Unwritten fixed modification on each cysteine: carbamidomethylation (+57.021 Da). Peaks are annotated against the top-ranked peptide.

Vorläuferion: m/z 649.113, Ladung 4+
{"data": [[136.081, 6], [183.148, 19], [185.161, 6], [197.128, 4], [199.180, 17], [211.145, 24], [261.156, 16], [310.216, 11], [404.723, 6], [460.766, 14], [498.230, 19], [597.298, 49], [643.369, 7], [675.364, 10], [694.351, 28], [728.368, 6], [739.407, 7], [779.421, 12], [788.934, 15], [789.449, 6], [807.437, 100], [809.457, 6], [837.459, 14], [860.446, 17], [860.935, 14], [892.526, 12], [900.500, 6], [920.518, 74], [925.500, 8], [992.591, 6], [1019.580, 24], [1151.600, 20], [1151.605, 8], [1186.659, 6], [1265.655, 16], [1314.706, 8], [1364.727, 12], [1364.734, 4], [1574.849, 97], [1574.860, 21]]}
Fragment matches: 261.156 (y2 +NK); 675.364 (y6); 925.500 (y8 +HL); 1151.605 (y10 +PE); 1265.655 (y11 +N); 1364.727 (y12 +V); 739.407 (y13²⁺ +I); 1574.849 (y14 +P); 837.459 (y15²⁺ +V); 498.230 (b4); 597.298 (b5 +V); 694.351 (b6 +P); 807.437 (b7 +L); 920.518 (b8 +I); 460.766 (b8²⁺); 1019.580 (b9 +V); 779.421 (y14-NH3²⁺); 892.526 (a8); 183.148 (int PL-CO); 197.128 (int VP); 211.145 (int PL)
Proposed peptide: REPDVPLIVPIVNPEHLSVVENK, confident
Mods: none; Elemental formula: C117H193N31O35; Bonds covered: 13 of 22; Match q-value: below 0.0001; Observed mass: 2592.423 Da; Order not shown by the fragments: R1-D4, P14-E15, H16-L17, S18-E21, N22-K23

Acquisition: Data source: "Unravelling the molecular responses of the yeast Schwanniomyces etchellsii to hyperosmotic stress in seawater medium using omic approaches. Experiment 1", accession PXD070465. Schwanniomyces etchellsii was grown in freshwater-based (YPD) or seawater-based (SW-YPD) medium and sampled at different growth stages. Proteomes were compared to find molecular features behind its halotolerance. Experimental condition: organism: Schwanniomyces etchellsii; strain: CECT 11406; material: yeast cells. Digestion: trypsin. For these measurements the instrument was TripleTOF 6600+.